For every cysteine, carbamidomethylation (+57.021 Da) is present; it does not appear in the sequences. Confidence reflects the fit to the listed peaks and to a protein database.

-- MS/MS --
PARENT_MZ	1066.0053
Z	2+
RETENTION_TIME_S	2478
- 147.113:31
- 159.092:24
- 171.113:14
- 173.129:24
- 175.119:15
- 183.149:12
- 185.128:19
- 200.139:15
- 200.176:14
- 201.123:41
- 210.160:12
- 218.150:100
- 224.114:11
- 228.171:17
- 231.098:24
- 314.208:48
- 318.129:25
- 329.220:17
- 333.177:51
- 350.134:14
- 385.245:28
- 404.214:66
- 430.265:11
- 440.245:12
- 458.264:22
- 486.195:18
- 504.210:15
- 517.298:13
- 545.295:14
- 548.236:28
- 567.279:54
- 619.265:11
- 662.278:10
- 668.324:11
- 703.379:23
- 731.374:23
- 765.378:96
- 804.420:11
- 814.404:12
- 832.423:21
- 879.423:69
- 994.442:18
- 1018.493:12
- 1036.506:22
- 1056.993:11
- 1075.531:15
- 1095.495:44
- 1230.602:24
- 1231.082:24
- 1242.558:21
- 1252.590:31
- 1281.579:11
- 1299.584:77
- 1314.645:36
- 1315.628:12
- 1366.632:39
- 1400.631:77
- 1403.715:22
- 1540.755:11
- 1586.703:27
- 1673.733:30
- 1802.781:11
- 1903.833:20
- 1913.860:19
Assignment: KVTESWTGFTDNPTYADAK
Conf.: firm
Also possible: -
Modifications: none
Chemical formula: C95H139N23O33
Calculated monoisotopic mass: 2129.9906 Da
Error: +2.6 ppm
Cleavages seen: 17 of 18
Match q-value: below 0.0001
Taxon: Streptomyces peucetius
Stretches of unproven order: K1-V2
Fragment annotation: {"147.113": "y(1)", "159.092": "imm(W)", "200.139": "y(2)-H2O", "200.176": "a(2)", "201.123": "y(2)-NH3", "210.160": "b(2)-H2O", "218.150": "y(2)", "228.171": "b(2)", "231.098": "int. TE", "318.129": "int. TES", "329.220": "b(3)", "333.177": "y(3)", "350.134": "int. YAD", "404.214": "y(4)", "430.265": "a(4)", "440.245": "b(4)-H2O", "458.264": "b(4)", "504.210": "int. TESW", "517.298": "a(5)", "545.295": "b(5)", "548.236": "int. PTYAD", "567.279": "y(5)", "668.324": "y(6)", "703.379": "a(6)", "731.374": "b(6)", "765.378": "y(7)", "814.404": "b(7)-H2O", "832.423": "b(7)", "879.423": "y(8)", "994.442": "y(9)", "1018.493": "b(9)-H2O", "1036.506": "b(9)", "1056.993": "precursor-H2O²⁺", "1095.495": "y(10)", "1242.558": "y(11)", "1252.590": "b(11)", "1281.579": "y(12)-H2O", "1299.584": "y(12)", "1366.632": "b(12)", "1400.631": "y(13)", "1586.703": "y(14)", "1673.733": "y(15)", "1802.781": "y(16)", "1903.833": "y(17)", "1913.860": "b(17)"}

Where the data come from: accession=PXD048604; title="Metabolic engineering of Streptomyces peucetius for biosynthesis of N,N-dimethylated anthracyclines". Sample source (organism): Streptomyces peucetius subsp. caesius. Digestion protease: trypsin. Fragmentation by HCD; spectra measured on Q Exactive HF.